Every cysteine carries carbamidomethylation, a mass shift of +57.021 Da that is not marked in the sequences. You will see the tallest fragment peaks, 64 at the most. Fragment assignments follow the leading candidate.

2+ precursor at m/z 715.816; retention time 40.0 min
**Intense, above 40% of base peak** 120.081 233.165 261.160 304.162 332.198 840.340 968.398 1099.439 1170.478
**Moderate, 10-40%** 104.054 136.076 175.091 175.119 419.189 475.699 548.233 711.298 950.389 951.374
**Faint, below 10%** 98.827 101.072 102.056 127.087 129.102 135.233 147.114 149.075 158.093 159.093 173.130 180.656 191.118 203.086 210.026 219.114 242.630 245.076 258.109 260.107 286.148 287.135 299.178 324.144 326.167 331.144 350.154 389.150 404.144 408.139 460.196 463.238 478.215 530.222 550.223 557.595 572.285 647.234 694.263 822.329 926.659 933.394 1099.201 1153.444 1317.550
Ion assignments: {"175.12": "y1 +R", "304.16": "y2 +E", "419.19": "y3 +D", "548.23": "y4 +E", "711.30": "y5 +Y", "840.34": "y6 +E", "968.40": "y7 +Q", "1099.44": "y8 +M", "550.22": "y8²⁺", "1170.48": "y9 +A", "1317.55": "y10 +F", "261.16": "b2 +LF", "332.20": "b3 +A", "463.24": "b4 +M", "158.09": "y1-NH3", "287.14": "y2-NH3", "530.22": "y4-H2O", "694.26": "y5-NH3", "822.33": "y6-H2O", "950.39": "y7-H2O", "951.37": "y7-NH3", "475.70": "y7-H2O²⁺", "1153.44": "y9-NH3", "233.17": "a2", "175.09": "internal-AM-CO", "191.12": "internal-FA-CO", "203.09": "internal-AM", "219.11": "internal-FA", "245.08": "internal-ED", "258.11": "internal-QE", "260.11": "internal-MQ", "331.14": "internal-AMQ", "350.15": "internal-FAM", "389.15": "internal-MQE", "408.14": "internal-YED", "478.22": "internal-FAMQ", "101.07": "Imm-Q", "102.06": "Imm-E", "104.05": "Imm-M", "120.08": "Imm-F", "136.08": "Imm-Y"}
Top hit: LFAMQEYEDER (0.99)
Modifications: none | Elemental formula: C62H91N15O22S | Calculated mass: 1429.6184 Da | Share of listed intensity explained: 94% | Bonds covered: 10 of 10 | Organism: Gibberella zeae | Residues whose order the peaks leave open: none

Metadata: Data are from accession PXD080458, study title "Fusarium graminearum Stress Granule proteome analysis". Species: Fusarium graminearum. Digestion: trypsin. These spectra were measured on Q Exactive.